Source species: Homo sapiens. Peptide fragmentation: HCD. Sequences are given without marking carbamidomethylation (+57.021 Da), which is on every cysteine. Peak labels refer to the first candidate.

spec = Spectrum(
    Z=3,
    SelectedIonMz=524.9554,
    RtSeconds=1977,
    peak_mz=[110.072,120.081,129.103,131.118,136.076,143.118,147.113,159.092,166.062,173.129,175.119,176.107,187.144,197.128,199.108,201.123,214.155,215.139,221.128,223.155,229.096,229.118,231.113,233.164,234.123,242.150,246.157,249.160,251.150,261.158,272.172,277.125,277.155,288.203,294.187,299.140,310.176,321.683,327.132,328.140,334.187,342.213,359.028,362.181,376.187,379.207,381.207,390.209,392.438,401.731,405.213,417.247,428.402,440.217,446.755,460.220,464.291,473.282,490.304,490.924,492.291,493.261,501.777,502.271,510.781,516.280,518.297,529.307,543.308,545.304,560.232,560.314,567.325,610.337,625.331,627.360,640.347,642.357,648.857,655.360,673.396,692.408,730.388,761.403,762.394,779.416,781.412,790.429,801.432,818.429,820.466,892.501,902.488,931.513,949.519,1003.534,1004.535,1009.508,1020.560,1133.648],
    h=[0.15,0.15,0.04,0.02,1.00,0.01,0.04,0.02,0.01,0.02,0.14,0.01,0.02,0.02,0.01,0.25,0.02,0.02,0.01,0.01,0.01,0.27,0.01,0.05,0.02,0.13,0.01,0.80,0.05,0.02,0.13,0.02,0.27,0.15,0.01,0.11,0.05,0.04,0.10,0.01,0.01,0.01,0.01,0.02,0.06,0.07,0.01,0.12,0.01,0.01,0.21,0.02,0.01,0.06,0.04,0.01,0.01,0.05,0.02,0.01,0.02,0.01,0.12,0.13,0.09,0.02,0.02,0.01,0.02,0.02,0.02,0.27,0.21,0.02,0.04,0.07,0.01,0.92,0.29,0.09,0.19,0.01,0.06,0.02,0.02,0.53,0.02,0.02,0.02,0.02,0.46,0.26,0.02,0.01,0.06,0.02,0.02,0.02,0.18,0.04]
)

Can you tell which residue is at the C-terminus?
Arginine, written R.

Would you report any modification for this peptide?
None to report.

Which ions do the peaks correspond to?
175.119 y1; 288.203 y2; 417.247 y3; 545.304 y4; 642.357 y5; 321.683 y5^2; 779.416 y6; 390.209 y6^2; 892.501 y7; 446.755 y7^2; 1020.560 y8; 510.781 y8^2; 1133.648 y9; 567.325 y9^2; 648.857 y10^2; 730.388 y11^2; 277.155 b2; 440.217 b3; 625.331 y5-NH3; 761.403 y6-H2O; 762.394 y6-NH3; 381.207 y6-H2O^2; 1003.534 y8-NH3; 501.777 y8-H2O^2; 502.271 y8-NH3^2; 640.347 y10-NH3^2; 249.160 a2; 214.155 int. LQ-CO; 223.155 int. IH-CO; 242.150 int. LQ; 251.150 int. IH; 299.140 int. YY-CO; 327.132 int. YY; 379.207 int. QIH; 405.213 int. YLQ; 492.291 int. LQIH; 518.297 int. YLQI; 110.072 Imm-H; 136.076 Imm-Y; 1004.535 y8-NH3 iso1

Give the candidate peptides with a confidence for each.
LYYLQIHPQELR
Confidence: very high, 99%

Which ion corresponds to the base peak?
Ion: Imm-Y. m/z: 136.076. Corresponds to the immonium ion of tyrosine.